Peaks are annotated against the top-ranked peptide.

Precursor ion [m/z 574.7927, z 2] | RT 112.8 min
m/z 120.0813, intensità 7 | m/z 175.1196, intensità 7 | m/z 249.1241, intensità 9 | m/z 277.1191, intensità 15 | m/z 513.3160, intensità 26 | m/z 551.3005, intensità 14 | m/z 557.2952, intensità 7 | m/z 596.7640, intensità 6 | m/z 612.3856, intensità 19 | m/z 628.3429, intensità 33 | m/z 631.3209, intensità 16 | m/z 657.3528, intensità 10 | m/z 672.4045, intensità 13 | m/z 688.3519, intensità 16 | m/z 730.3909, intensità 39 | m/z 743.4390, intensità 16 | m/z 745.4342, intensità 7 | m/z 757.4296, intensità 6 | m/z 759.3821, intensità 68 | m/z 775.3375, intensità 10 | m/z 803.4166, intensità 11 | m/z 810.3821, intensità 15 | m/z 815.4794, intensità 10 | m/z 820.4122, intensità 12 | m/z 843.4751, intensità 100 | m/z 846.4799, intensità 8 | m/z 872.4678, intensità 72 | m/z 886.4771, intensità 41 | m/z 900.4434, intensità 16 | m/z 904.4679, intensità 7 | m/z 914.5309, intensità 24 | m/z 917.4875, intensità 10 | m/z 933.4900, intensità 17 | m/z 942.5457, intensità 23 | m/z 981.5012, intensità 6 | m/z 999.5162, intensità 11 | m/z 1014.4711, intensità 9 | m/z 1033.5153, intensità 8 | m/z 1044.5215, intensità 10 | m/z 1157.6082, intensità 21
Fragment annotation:
175.12  y1 +R
513.32  y5
628.34  y6 +D
759.38  y7 +M
872.47  y8 +I
277.12  b2 +FE
249.12  a2
120.08  imm F
Best candidate: FEIMDGAPIR (0.99)
Elemental formula: C51H81N13O15S; Calculated mass: 1147.5696 Da; Explained intensity: 30%; Backbone bonds with an ion: 5 of 9; Residues whose order the peaks leave open: F1-E2, G6-I9

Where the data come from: Organisms in this study: Homo sapiens and Toxoplasma gondii RH. Conditions of this sample: strain: RH AP2XII-1 mAID / AP2XI-2 mAID; material: infected human foreskin fibroblast cells; genotype: AP2XII-1 and AP2XI-2 conditional double knockdown (auxin-inducible degron); treatment: indole-3-acetic acid (AP2 depletion); time: 48 h; medium: DMEM with 10% fetal bovine serum. The enzyme used for digestion was trypsin. Analysis was carried out on Q Exactive HF.